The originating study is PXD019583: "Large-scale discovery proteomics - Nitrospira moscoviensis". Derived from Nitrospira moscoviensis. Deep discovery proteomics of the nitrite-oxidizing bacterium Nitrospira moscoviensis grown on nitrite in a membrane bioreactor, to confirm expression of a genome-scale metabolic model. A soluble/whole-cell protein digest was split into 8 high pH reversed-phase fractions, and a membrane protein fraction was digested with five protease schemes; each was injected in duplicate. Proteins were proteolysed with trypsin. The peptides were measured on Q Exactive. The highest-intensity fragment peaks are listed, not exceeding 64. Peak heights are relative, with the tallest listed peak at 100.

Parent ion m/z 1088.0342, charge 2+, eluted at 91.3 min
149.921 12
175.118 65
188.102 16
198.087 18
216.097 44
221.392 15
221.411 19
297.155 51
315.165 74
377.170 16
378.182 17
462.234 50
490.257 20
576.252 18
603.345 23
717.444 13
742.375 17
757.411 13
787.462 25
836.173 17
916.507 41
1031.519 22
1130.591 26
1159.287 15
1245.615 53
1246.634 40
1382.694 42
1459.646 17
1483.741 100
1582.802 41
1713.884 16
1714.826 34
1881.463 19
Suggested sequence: NTVFMVTHDVDEAILLSDR
Est. probability: 0.99
Modifications: none
Elemental formula: C94H151N25O32S
Error: -6.4 ppm
Explained intensity: 77%
Cleavages seen: 15 of 18
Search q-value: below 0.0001
Protein's organism: Nitrospira moscoviensis
Stretches of unproven order: N1-T2, L16-D18
Peak annotations: 1483.741 y13, 315.165 b3, 175.118 y1, 1245.615 y11, 297.155 b3-H2O, 462.234 b4, 216.097 b2, 1382.694 y12, 1582.802 y14, 916.507 y8, 1130.591 y10, 787.462 y7, 603.345 y5, 1031.519 y9, 490.257 y4, 576.252 b5-NH3, 198.087 b2-H2O, 742.375 y13²⁺, 378.182 int VFM, 1459.646 b13, 188.102 a2